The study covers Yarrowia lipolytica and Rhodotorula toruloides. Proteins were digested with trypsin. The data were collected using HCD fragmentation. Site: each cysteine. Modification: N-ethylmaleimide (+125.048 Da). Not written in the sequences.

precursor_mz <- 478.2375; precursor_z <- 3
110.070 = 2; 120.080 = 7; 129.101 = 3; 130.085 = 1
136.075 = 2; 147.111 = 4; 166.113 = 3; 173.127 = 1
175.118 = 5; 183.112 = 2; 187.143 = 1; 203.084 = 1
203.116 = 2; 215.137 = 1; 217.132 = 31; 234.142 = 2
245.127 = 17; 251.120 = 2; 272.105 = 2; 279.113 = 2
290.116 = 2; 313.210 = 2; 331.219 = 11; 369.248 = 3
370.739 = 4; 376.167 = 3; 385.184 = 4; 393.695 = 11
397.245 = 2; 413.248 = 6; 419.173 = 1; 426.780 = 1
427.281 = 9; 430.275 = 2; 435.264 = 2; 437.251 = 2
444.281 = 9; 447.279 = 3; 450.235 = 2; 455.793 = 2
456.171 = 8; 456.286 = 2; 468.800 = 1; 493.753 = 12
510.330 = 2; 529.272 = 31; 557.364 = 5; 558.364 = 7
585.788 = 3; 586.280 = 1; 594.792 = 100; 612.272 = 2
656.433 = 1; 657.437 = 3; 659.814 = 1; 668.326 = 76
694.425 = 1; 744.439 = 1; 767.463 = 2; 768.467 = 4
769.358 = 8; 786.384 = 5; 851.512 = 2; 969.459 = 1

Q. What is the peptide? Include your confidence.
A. PFMASIPNEDRR (almost certain)

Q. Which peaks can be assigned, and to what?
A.
120.08	Imm-F
166.11	y2(2+)
175.12	y1
203.08	int(MA)
217.13	a2
245.13	b2
251.12	int(FM-28)
272.11	int(MAS-18)
279.11	int(FM)
290.12	int(MAS)
313.21	y2-18
331.22	y2
376.17	b3
385.18	y6-17(2+)
393.70	y6(2+)
450.24	y7(2+)
456.17	int(PNED)
493.75	y8(2+)
529.27	y9(2+)
585.79	y10-18(2+)
586.28	y10-17(2+)
594.79	y10(2+)
612.27	int(PNEDR)
659.81	y11-17(2+)
668.33	y11(2+)
769.36	y6-17
786.38	y6

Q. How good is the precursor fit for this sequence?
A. The expected m/z is 478.2382, making the error -1.5 ppm.

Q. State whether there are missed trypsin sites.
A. Yes, 1; the enzyme did not cut after R11.

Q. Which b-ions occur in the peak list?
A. b2 and b3.

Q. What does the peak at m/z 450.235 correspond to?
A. The ion observed at m/z 450.235 is y7(2+). It represents the last 7 residues (IPNEDRR), charge 2+.